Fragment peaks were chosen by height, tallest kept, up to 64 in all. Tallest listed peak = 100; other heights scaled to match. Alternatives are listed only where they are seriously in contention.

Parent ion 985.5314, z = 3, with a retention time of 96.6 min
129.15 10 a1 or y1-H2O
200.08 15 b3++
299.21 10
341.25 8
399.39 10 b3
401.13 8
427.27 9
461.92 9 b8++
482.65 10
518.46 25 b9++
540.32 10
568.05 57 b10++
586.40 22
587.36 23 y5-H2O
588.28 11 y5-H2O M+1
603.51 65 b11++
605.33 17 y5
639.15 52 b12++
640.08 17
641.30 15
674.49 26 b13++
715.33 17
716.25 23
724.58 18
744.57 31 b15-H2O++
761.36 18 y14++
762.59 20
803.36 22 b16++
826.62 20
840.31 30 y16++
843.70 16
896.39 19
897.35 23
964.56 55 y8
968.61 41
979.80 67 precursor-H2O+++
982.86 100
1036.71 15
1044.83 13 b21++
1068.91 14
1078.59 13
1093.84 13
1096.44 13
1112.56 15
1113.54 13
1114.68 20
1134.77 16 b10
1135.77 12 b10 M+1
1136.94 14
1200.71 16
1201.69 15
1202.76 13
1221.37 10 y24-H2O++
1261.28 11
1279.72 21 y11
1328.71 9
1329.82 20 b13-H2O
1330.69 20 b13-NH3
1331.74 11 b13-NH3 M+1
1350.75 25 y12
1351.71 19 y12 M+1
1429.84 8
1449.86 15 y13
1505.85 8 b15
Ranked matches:
#1 RIEPLSPELVAAASAVADSLPFDKQTTK 99%
Modified residues: none
Precursor mass error: -1.2 ppm
Share of listed intensity explained: 55%
Bond coverage: 14 of 27
Organism: Homo sapiens
Neutral mass: 2953.572 Da

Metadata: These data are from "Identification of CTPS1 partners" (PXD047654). Sample species: Homo sapiens. Sample details: strain: HEK293T; material: cells; extract: GFP-Trap immunoprecipitate, on-bead tryptic digest. Digestion of the proteins employed trypsin. Spectra were acquired by HCD fragmentation; the instrument was Orbitrap Fusion. MS2 resolution: low (0.5 m/z tolerance).